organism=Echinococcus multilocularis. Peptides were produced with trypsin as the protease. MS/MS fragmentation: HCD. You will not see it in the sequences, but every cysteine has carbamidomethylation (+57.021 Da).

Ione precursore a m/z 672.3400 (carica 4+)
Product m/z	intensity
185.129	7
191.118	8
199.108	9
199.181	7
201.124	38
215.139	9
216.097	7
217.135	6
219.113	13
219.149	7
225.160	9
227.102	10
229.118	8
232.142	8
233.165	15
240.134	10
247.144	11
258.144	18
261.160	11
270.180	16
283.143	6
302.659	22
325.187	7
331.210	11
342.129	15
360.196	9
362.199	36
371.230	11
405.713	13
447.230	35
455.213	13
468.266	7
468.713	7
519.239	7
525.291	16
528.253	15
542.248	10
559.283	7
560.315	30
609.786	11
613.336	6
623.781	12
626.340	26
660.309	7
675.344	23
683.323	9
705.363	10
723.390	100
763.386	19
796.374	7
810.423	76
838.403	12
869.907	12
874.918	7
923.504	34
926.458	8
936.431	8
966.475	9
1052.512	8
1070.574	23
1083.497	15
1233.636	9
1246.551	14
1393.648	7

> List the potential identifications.
LGVTPEDLIHACFYFLSPTGHGVR (confidence 99%)

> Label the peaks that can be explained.
y3: 331.210
y4: 468.266
y5: 525.291
y6: 626.340
y7: 723.390
y7 2+: 362.199
y8: 810.423
y8 2+: 405.713
y9: 923.504
y10: 1070.574
y11: 1233.636
y15 2+: 874.918
b3: 270.180
b4: 371.230
int GVT-H2O: 240.134
int GVT: 258.144
int PED: 342.129
int PEDL: 455.213

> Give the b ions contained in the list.
b3 and b4.

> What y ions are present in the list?
y3, y4, y5, y6, y7, y8, y9, y10, y11 and y15.